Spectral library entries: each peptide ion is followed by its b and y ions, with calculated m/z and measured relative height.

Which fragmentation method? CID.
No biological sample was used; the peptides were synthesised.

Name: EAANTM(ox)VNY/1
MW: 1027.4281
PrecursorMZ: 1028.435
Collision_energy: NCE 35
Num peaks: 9
395.193 5 y3
487.215 9 b5
542.228 34 y4
634.250 48 b6
643.276 32 y5
733.319 100 b7
757.319 36 y6
828.356 66 y7
847.361 95 b8

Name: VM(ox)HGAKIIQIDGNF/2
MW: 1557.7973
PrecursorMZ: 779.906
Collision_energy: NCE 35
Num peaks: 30
247.111 2 b2
280.129 2 y2
337.151 3 y3
384.170 4 b3
433.749 3 b8++
441.191 3 b4
452.178 8 y4
497.779 5 b9++
512.229 12 b5
524.295 1 y9++
554.321 18 b10++
565.262 13 y5
611.834 46 b11++
640.324 19 b6
656.854 52 y12++
693.320 25 y6
697.366 100 b13++
730.372 16 y13++
753.408 16 b7
806.404 8 y7
866.492 47 b8
919.488 3 y8
994.550 33 b9
1047.583 6 y9
1107.634 46 b10
1118.620 4 y10
1175.642 13 y11
1222.661 10 b11
1279.683 5 b12
1312.701 11 y12

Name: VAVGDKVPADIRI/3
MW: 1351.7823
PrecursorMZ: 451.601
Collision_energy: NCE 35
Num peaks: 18
171.113 12 b2
270.181 4 b3
335.200 1 b7++
342.706 30 y6++
401.287 6 y3
419.245 3 b9++
442.230 8 b5
513.801 6 y9++
516.314 3 y4
542.311 34 y10++
570.325 2 b6
587.351 2 y5
591.846 100 y11++
611.351 1 b12++
627.364 11 y12++
669.393 8 b7
684.404 7 y6
783.472 2 y7

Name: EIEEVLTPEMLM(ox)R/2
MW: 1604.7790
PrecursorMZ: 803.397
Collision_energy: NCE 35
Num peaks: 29
243.134 2 b2
322.154 3 y2
372.177 7 b3
396.691 2 y6++
435.238 2 y3
447.215 2 y7++
501.219 7 b4
503.757 1 y8++
553.291 2 y9++
566.279 6 y4
600.288 18 b5
617.812 4 y10++
682.333 6 y11++
695.321 16 y5
713.372 26 b6
738.875 7 y12++
792.374 100 y6
814.419 12 b7
893.422 68 y7
911.472 3 b8
1006.506 38 y8
1040.515 1 b9
1105.574 8 y9
1171.555 4 b10
1234.617 6 y10
1284.639 2 b11
1363.660 2 y11
1431.675 3 b12
1476.744 2 y12